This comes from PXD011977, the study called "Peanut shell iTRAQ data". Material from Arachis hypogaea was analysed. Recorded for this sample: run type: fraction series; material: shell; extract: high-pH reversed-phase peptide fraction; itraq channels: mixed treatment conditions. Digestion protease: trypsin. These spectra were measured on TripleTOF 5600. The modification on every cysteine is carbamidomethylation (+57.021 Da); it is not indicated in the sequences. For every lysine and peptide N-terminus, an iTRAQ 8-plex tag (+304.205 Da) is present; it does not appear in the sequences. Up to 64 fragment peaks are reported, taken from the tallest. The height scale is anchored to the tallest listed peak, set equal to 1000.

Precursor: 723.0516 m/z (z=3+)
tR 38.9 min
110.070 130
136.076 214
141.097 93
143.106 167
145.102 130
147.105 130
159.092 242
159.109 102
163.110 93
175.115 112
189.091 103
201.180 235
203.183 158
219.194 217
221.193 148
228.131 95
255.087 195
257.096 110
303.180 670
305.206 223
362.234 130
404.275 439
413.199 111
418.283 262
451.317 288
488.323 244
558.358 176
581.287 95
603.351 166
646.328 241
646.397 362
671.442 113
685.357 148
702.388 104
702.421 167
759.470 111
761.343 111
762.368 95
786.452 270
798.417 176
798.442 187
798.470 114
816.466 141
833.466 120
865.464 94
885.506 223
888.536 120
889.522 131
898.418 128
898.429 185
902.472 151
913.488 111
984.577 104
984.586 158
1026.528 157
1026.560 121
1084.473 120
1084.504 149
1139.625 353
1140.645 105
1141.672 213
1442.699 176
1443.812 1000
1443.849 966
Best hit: GPVIDVVVWHDGEVWR, probability 90%
PTMs: only the fixed ones
Chemical formula: C94[13C]7H151N26[15N]O26
Calculated mass: 2166.1529 Da
Matched intensity: 15%
Bonds covered: 9 of 15
Neutral mass: 2166.133 Da
Order taken from the database: P2-V3, G12-R16
Matched peaks:
786.45 b5
159.09 W immonium
646.33 y5
558.36 b3
984.59 b7
1084.50 y8
110.07 H immonium
362.23 b1
898.42 y7
671.44 b4
761.34 y6